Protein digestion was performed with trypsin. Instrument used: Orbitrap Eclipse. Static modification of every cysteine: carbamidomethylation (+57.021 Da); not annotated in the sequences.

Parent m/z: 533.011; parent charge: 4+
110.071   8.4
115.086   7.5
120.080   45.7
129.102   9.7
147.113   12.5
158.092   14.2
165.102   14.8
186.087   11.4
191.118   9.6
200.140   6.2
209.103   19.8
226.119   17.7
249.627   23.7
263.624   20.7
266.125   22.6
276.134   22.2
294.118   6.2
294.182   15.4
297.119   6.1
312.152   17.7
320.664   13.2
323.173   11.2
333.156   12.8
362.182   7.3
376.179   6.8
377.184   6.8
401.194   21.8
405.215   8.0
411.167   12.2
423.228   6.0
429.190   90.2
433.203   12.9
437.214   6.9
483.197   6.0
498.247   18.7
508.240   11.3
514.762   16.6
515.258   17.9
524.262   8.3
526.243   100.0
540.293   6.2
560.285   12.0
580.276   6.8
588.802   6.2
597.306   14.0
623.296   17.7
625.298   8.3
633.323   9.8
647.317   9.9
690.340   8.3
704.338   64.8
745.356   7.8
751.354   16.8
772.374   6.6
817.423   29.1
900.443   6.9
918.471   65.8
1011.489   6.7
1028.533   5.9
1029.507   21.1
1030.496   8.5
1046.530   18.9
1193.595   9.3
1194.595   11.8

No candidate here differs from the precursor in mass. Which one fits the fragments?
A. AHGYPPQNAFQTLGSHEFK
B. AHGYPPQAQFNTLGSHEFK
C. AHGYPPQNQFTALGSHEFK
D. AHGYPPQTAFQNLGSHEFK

Option A: AHGYPPQNAFQTLGSHEFK. Match counts for b and y ions: 22 for A, 18 for B, 18 for C and 17 for D.

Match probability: 99%
Ion assignments:
110.071 → H immonium
120.080 → F immonium
129.102 → y1-H2O+
147.113 → y1+
158.092 → int NA-CO
186.087 → int NA
209.103 → b2+
226.119 → int PQ
263.624 → b5++
266.125 → b3+
276.134 → int FQ
294.182 → y2+
312.152 → b6++
323.173 → int PPQ
333.156 → int NAF
376.179 → b7++
377.184 → int FQT
401.194 → a4+
405.215 → y3-H2O+
411.167 → int GSHE
423.228 → y3+
429.190 → b4+
433.203 → b8++
437.214 → int PPQN
498.247 → a5+
514.762 → y9-H2O++
515.258 → y9-NH3++
526.243 → b5+
560.285 → y4+
597.306 → y10++
623.296 → b6+
647.317 → y5+
704.338 → y6+
745.356 → y13-NH3++
751.354 → b7+
817.423 → y7+
918.471 → y8+
1029.507 → y18++
1046.530 → y9+
1193.595 → y10+
1194.595 → y10+ M+1